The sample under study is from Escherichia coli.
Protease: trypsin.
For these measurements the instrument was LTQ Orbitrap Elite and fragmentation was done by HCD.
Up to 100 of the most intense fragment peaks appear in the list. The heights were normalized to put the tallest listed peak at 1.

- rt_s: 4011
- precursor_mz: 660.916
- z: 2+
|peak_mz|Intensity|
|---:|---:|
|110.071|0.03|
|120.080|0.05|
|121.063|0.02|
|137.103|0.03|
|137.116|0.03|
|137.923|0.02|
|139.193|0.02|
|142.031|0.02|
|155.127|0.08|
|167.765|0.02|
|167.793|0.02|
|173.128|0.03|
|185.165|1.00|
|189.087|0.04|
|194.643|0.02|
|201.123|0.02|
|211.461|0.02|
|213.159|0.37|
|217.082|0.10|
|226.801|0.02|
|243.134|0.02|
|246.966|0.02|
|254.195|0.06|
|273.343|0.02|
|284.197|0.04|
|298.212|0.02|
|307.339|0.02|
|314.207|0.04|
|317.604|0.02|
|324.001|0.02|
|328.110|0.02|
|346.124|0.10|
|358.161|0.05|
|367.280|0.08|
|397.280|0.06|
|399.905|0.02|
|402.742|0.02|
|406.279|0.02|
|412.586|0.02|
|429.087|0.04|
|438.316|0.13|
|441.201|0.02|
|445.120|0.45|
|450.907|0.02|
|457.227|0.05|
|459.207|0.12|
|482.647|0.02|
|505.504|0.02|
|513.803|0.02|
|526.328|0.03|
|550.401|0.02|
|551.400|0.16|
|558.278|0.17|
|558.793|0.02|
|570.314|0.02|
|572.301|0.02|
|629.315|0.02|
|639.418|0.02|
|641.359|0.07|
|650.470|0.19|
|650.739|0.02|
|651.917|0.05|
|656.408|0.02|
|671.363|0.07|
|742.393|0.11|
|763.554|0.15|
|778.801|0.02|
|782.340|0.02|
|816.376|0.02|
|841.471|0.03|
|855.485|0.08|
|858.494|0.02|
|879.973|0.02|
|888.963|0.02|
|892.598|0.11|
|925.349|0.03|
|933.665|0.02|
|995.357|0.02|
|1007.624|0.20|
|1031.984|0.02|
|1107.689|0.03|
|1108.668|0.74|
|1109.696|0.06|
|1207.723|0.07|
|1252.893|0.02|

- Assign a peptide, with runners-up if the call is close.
  LVTDELVIALVK(+8.01)
Estimated probability: 0.99
Other possibilities: -

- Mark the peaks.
  137.116 [y1-H2O] | 155.127 [y1] | 173.128 [VT-CO internal] | 185.165 [a2] | 189.087 [TD-CO internal] | 201.123 [VT internal] | 213.159 [b2] | 217.082 [TD internal] | 243.134 [EL internal] | 254.195 [y2] | 284.197 [VIA internal] | 298.212 [IAL internal] | 314.207 [b3] | 346.124 [TDE internal] | 358.161 [DEL internal] | 367.280 [y3] | 397.280 [LVIA internal] | 438.316 [y4] | 457.227 [DELV internal] | 459.207 [TDEL internal] | 551.400 [y5] | 558.278 [b5] | 650.470 [y6] | 651.917 [precursor-H2O 2+] | 671.363 [b6] | 763.554 [y7] | 892.598 [y8] | 1007.624 [y9] | 1108.668 [y10]

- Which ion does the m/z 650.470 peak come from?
  You are looking at y6 at m/z 650.470, which corresponds to the last 6 residues (VIALVK), charge 1+.

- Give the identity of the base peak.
  m/z 185.165 represents a2, namely the first 2 residues (LV), charge 1+, minus CO.